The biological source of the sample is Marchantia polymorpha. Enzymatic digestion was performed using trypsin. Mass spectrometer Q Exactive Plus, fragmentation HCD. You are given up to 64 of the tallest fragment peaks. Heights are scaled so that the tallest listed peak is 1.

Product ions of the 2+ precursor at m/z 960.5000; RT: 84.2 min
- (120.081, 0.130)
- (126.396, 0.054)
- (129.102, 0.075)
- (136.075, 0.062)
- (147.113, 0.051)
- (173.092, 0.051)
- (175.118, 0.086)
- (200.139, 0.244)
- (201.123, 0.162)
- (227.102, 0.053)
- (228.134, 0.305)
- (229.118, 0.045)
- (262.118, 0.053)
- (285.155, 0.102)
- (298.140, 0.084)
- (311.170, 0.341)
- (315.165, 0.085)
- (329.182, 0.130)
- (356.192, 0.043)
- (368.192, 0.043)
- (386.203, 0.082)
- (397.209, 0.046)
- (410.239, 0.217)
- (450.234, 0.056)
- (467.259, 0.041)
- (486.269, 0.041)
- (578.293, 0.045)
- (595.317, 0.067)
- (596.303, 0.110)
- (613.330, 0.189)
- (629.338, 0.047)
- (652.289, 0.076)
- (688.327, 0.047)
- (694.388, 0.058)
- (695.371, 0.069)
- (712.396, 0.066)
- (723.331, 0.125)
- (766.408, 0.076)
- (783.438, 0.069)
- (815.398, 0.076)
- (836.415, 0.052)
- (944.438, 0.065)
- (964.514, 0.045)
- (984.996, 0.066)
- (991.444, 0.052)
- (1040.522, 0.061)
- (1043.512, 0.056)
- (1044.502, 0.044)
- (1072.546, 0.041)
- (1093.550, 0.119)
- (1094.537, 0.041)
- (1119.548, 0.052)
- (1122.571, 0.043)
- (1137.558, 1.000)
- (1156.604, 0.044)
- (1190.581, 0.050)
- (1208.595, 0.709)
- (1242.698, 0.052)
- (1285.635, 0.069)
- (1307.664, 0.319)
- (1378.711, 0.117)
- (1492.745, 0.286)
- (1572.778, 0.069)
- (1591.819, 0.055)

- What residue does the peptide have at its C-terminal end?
  Lysine (K).

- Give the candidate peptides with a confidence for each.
  1. NITVNAVAPGFIASDMTAK (confident, 99%)

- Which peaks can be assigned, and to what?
  Imm-F (120.08) | y1-H2O (129.10) | y1 (147.11) | internal TA (173.09) | a2 (200.14) | y2-NH3 (201.12) | b2 (228.13) | internal VNA (285.16) | b3-H2O (311.17) | internal TVN (315.17) | b3 (329.18) | internal NAVA (356.19) | internal TVNA (386.20) | b4-H2O (410.24) | y4 (450.23) | internal PGFIA (486.27) | b6-H2O (595.32) | b6-NH3 (596.30) | b6 (613.33) | y6 (652.29) | b7-H2O (694.39) | b7-NH3 (695.37) | b7 (712.40) | y7 (723.33) | b8-NH3 (766.41) | b8 (783.44) | y8 (836.42) | y11-H2O (1119.55) | y11 (1137.56) | y12-H2O (1190.58) | y12 (1208.60) | y13 (1307.66) | y14 (1378.71) | y15 (1492.75) | y16 (1591.82)

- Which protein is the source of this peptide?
  3-oxoacyl-[acyl-carrier-protein] reductase (AXG93_1593s1770, A0A176WM52), residues 271 to 289.

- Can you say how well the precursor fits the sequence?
  Theory gives m/z 960.4984; the error is then +1.7 ppm.

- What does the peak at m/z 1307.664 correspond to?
  m/z 1307.664 is assigned as y13, that is, the last 13 residues (VAPGFIASDMTAK), charge 1+.

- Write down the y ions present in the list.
  y1, y4, y6, y7, y8, y11, y12, y13, y14, y15 and y16.